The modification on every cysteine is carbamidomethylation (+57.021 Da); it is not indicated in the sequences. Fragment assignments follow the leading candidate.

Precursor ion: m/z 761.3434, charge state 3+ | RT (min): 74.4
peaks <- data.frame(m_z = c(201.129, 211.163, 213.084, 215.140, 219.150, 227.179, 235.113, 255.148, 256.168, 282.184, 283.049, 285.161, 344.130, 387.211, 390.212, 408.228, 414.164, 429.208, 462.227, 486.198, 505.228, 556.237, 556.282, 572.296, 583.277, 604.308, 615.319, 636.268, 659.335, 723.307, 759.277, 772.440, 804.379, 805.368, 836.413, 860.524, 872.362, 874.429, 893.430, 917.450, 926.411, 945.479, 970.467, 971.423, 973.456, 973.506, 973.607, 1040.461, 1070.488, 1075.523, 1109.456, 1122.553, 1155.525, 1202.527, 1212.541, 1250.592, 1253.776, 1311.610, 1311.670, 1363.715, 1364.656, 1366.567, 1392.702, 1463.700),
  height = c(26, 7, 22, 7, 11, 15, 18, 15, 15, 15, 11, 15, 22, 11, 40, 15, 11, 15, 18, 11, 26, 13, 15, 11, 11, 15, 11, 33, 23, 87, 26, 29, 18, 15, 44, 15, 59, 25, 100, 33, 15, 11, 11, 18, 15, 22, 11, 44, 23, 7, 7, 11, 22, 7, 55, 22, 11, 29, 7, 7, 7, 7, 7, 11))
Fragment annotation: 390.212: y3 +QSR, 505.228: y4 +D, 636.268: y5 +M, 723.307: y6 +S, 893.430: y8 +GL, 1155.525: y10 +DF, 1212.541: y11 +G, 1311.610: y12 +V, 759.277: b6, 872.362: b7 +L, 971.423: b8 +V, 1070.488: b9 +V, 256.168: VVG internal, 344.130: PDM internal, 556.282: PDMLV internal
Assignment: WNDPDMLVVGDFGLSMDQSR
Est. probability: 0.99
PTMs: none | Molecular formula: C98H148N26O33S2 | Monoisotopic mass: 2281.0144 Da | Precursor error: -2.6 ppm | Cleavages seen: 10 of 19 | Protein: Alpha-galactosidase (LOC110529695, A0A060X3E5) | Species: Oncorhynchus mykiss | Measured neutral mass: 2281.008 Da | Order taken from the database: W1-M6, D11-F12, G13-L14, Q18-R20

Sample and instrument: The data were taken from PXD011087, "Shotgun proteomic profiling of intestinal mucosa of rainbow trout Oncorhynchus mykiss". The sample material stems from Oncorhynchus mykiss. Sample details: material: posterior intestinal mucosa; treatment: Yersinia ruckeri biotype 1 (CSF007-82) bath exposure; time: 3 days post exposure; extract: FASP tryptic digest. The enzyme used for digestion was trypsin. What were the spectra measured on? TripleTOF 5600.